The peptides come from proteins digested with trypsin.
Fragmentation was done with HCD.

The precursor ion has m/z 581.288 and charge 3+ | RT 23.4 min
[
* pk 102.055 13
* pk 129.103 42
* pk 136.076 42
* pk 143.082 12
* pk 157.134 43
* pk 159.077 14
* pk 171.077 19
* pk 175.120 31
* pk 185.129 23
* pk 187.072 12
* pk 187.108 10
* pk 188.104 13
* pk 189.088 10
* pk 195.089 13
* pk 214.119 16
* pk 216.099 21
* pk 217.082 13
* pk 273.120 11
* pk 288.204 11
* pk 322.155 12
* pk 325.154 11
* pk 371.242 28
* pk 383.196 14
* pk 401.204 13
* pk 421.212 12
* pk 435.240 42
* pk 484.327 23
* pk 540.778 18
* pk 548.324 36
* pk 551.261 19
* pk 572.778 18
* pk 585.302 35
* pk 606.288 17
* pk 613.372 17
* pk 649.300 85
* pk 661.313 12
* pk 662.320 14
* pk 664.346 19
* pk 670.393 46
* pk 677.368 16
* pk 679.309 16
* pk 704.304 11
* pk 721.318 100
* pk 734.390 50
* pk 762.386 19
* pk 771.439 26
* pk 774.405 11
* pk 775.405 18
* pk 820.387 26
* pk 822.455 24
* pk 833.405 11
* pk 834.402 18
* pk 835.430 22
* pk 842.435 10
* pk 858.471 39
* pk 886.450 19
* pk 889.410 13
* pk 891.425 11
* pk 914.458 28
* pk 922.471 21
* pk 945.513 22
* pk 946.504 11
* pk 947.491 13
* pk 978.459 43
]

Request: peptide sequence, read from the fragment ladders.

Precursor at m/z 581.288 and 3+, hence neutral mass 1740.842 Da.

y series read C-terminus first; origin at water plus a proton (19.018):
y1 175.120: +156.102 = R
y2 322.155: +147.035 = M(+15.99)
y3 435.240: +113.085 = L/I
y4 548.324: +113.084 = L/I
y5 677.368: +129.044 = E
y6 734.390: +57.022 = G
y7 835.430: +101.040 = T
y8 922.471: +87.041 = S
How far from the last y ion to MH+? 819.38 = a stretch of undetermined residues

b series, N-terminal residue first, counted from a proton (1.007):
b? 421.212: +420.205 = a stretch of undetermined residues
b? 606.288: +185.076 = a gap (could be A + N, or G + Q, in either order)
b? 721.318: +115.030 = D
b? 820.387: +99.069 = V

Putting the steps together: <420.205><185.076>DVSTGELLM(+15.99)R. This is not a full sequence. Leu and Ile weigh the same, so both are written L.

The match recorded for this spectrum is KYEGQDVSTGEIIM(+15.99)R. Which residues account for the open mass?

KYE weighs 420.201, for the gap of 420.205.
GQ weighs 185.080, for the gap of 185.076.
The whole peptide comes to 1740.835 Da, against 1740.842 measured.

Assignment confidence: 99%
Labelled peaks:
| m/z | ion |
|---|---|
| 175.120 | y1 |
| 322.155 | y2 |
| 435.240 | y3 |
| 548.324 | y4 |
| 677.368 | y5 |
| 734.390 | y6 |
| 835.430 | y7 |
| 922.471 | y8 |
| 421.212 | b3 |
| 606.288 | b5 |
| 721.318 | b6 |
| 820.387 | b7 |
| 371.242 | y3-CH4SO |
| 484.327 | y4-CH4SO |
| 613.372 | y5-CH4SO |
| 670.393 | y6-CH4SO |
| 771.439 | y7-CH4SO |
| 858.471 | y8-CH4SO |
| 889.410 | b8-H2O |
| 401.204 | int(TGEI) |
| 102.055 | Imm-E |
| 136.076 | Imm-Y |